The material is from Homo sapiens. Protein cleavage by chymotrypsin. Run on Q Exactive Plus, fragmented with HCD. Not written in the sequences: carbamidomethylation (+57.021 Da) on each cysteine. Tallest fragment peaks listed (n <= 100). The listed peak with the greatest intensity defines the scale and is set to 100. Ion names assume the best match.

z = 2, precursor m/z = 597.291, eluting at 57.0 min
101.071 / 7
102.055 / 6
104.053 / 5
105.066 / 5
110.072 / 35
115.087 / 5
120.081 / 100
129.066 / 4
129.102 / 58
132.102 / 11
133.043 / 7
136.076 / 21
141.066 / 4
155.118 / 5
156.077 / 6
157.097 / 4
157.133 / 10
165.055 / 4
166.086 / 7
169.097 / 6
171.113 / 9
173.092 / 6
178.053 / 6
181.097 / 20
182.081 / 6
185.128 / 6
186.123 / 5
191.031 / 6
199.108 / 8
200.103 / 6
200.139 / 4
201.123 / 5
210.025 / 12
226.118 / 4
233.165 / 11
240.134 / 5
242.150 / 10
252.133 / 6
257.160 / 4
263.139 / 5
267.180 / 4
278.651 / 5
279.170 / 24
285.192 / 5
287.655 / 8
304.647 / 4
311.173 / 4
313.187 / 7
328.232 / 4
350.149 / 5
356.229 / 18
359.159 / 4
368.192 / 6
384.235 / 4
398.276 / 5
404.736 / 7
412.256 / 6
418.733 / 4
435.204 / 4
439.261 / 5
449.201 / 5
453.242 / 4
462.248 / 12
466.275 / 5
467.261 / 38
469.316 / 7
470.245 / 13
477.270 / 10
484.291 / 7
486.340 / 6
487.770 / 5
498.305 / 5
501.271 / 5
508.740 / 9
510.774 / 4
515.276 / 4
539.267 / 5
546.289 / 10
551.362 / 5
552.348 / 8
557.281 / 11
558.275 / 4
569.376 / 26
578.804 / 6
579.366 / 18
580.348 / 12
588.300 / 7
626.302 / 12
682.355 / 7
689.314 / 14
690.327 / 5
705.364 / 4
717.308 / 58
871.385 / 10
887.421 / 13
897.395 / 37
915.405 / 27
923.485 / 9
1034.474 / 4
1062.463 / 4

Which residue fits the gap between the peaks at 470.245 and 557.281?
Taking the difference yields 87.036, in agreement with serine (S), residue mass 87.032.

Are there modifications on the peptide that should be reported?
The answer is no.

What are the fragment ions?
y1 +L 132.102; y2 +F 279.170; y4 +PT 477.270; b4 470.245; b5 +S 557.281; b6 +C 717.308; b6++ 359.159; b8 +PT 915.405; b5-H2O 539.267; b6-H2O++ 350.149; b8-H2O 897.395; b8-H2O++ 449.201; a6 689.314; Q immonium 101.071; F immonium 120.081; C(cam) immonium 133.043

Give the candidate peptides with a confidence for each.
{"NRAQSCPTFL": 0.99}

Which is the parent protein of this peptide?
ATP synthase mitochondrial F1 complex assembly factor 1 (ATPAF1, Q5TC12), residues 189 to 198.

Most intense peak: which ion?
At m/z 120.081: F immonium, corresponding to the immonium ion of phenylalanine.

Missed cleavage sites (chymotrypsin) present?
The chain stayed uncut after F9, which makes 1.

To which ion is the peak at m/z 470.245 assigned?
mz=470.245; ion=b4; description=the first 4 residues (NRAQ), charge 1+